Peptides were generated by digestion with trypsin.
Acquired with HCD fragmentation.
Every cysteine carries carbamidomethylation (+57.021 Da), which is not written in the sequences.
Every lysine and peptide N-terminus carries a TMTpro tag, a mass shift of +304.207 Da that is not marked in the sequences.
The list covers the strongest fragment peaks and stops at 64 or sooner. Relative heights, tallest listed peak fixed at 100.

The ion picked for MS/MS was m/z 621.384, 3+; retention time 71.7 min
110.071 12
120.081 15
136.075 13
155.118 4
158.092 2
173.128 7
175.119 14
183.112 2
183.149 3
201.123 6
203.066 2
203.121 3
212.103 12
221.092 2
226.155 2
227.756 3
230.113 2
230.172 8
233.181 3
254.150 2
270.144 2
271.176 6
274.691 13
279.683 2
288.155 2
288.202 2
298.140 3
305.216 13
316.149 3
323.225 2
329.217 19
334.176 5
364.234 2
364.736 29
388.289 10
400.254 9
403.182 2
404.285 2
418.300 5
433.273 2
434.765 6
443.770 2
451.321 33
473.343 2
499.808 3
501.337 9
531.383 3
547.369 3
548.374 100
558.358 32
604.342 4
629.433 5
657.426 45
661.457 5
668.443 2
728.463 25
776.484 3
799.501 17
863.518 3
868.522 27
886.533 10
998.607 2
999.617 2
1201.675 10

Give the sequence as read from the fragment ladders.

A neutral mass of 1861.130 Da follows from the precursor at m/z 621.384 with charge 3+.

y ions in order from the C-terminus, measured from water plus a proton (19.018):
y1 451.321: +432.303 = K(+304.21)
y2 548.374: +97.053 = P
y3 661.457: +113.083 = L/I
y4 776.484: +115.027 = D
y5 863.518: +87.034 = S
Gap between the last y ion and the whole peptide (MH+): 998.62 = an unread stretch

Start at 1.007 (a proton) and follow the b series from the N-terminus:
b2 501.337: +500.330 = a gap, perhaps P + V, after taking off the terminal +304.21
b3 558.358: +57.021 = G
b4 657.426: +99.068 = V
b5 728.463: +71.037 = A
b6 799.501: +71.038 = A
b7 886.533: +87.032 = S
b8 999.617: +113.084 = L/I
b10 1201.675: +202.058 = a gap, perhaps A + M, or D + S
How far from the last b ion to MH+ minus water? 642.45 = an unread stretch

Together the steps give <500.330>GVAASLSDLPK, with each open stretch written as its mass. L is written for L/I.

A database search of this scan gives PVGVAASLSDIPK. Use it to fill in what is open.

500.330 = [TMTpro]-PV (calculated 500.328)
Whole peptide: calculated 1861.117 Da, measured 1861.130.

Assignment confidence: very likely
Fragment ions: 173.128 [internal SL-CO] | 183.112 [internal SL-H2O] | 201.123 [internal SL] | 203.066 [internal SD] | 212.103 [internal AAS-H2O] | 230.113 [internal AAS] | 270.144 [internal SLS-H2O] | 274.691 [y2++] | 288.155 [internal SLS] | 298.140 [internal LSD-H2O] | 305.216 [cleaved tag] | 316.149 [internal LSD] | 403.182 [internal SLSD] | 451.321 [y1] | 473.343 [a2] | 501.337 [b2] | 548.374 [y2] | 558.358 [b3] | 629.433 [a4] | 657.426 [b4] | 661.457 [y3] | 728.463 [b5] | 776.484 [y4] | 799.501 [b6] | 863.518 [y5] | 868.522 [b7-H2O] | 886.533 [b7] | 999.617 [b8] | 1201.675 [b10]